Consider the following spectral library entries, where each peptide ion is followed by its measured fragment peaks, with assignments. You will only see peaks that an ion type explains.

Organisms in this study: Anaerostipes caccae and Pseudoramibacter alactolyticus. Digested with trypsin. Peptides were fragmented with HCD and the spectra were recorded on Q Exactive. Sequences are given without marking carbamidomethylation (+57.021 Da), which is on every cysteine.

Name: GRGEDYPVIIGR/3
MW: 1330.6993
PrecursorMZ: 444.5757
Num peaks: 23
136.076 463 immonium Y
158.093 72 y1-NH3
169.133 196 int PV-CO
175.119 173 y1
185.165 53 int VI-CO
197.129 124 int PV
213.159 47 int VI
215.114 106 y2-NH3
232.140 149 y2
310.213 45 int PVI
327.719 135 y6++
328.195 65 y3-NH3
339.646 52 b6++
345.225 368 y3
388.172 86 b7++
458.309 999 y4
515.221 889 b5
557.377 434 y5
650.289 119 a6
654.430 301 y6
678.284 804 b6
846.408 99 a8
874.407 109 b8
Reliability: 99%

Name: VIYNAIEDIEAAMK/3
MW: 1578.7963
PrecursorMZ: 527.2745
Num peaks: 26
129.102 332 y1-H2O
130.086 311 y1-NH3
136.076 449 immonium Y
147.112 284 y1
185.165 500 a2
201.087 165 int EA
213.160 296 b2
243.133 190 int IE
245.077 239 int ED
272.124 354 int EAA
278.113 668 int YN
278.154 309 y2
349.151 532 int YNA
349.191 460 y3
358.162 237 int IED
391.199 294 int IYN
420.229 777 y4
429.200 249 int AIED
462.235 411 int IYNA
490.266 338 b4
533.308 324 a5
549.271 981 y5
561.299 999 b5
662.353 217 y6
777.385 755 y7
906.432 928 y8
Reliability: 99%

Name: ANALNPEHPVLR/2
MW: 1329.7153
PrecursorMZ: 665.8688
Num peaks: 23
110.071 84 immonium H
157.134 37 int AL-CO
169.061 37 b2-NH3
175.119 101 y1
185.129 38 int AL
186.087 418 b2
212.103 50 int NP
228.135 47 int LN
257.124 669 b3
299.172 84 int NAL
325.188 93 int LNP
342.214 64 a4
353.182 33 b4-NH3
364.160 41 int PEH
370.208 76 b4
424.242 169 y7++
481.265 107 y8++
484.322 299 y4
621.384 259 y5
656.856 48 parent-H2O++
657.348 47 parent-NH3++
847.479 999 y7
961.523 489 y8
Reliability: 99%

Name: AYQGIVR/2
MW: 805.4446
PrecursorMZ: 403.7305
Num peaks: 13
72.082 421 immonium V
84.045 201 immonium Q-NH3
86.097 895 immonium L/I
101.071 451 immonium Q
136.076 999 immonium Y
158.093 66 y1-NH3
175.119 311 y1
207.113 809 a2
235.108 95 b2
274.188 80 y2
444.293 528 y4
555.327 180 y5-NH3
572.351 576 y5
Reliability: 98%

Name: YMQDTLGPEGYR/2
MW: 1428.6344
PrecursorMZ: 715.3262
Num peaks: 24
101.071 223 immonium Q
102.056 51 immonium E
104.053 112 immonium M
136.076 412 immonium Y
158.092 52 y1-NH3
175.119 169 y1
244.093 85 int QD
260.107 88 int MQ
267.116 540 a2
295.110 104 b2
327.129 71 int QDT-H2O
345.142 61 int QDT
375.132 50 int MQD
395.202 150 y3
423.173 65 b3
538.194 61 b4
559.267 151 y10-H2O++
621.305 205 y5
678.321 999 y6
791.406 325 y7
892.456 394 y8
1007.479 416 y9
1118.499 158 y10-NH3
1135.540 419 y10
Reliability: 99%

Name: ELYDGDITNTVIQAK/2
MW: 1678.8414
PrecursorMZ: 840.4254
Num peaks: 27
129.101 333 y1-H2O
136.076 957 immonium Y
147.112 188 y1
201.123 134 y2-NH3
215.139 999 a2
216.098 174 int TN
218.149 160 y2
243.133 586 b2
251.102 123 int YD-CO
279.097 320 int YD
328.198 164 y3-H2O
329.182 220 y3-NH3
346.208 397 y3
388.188 110 b3-H2O
451.147 361 int YDGD
459.295 441 y4
503.215 104 b4-H2O
558.360 131 y5
659.407 114 y6
773.445 322 y7
857.477 134 y8-NH3
874.500 907 y8
987.583 240 y9
1102.615 134 y10
1159.636 529 y11
1274.661 545 y12
1437.719 289 y13
Reliability: 99%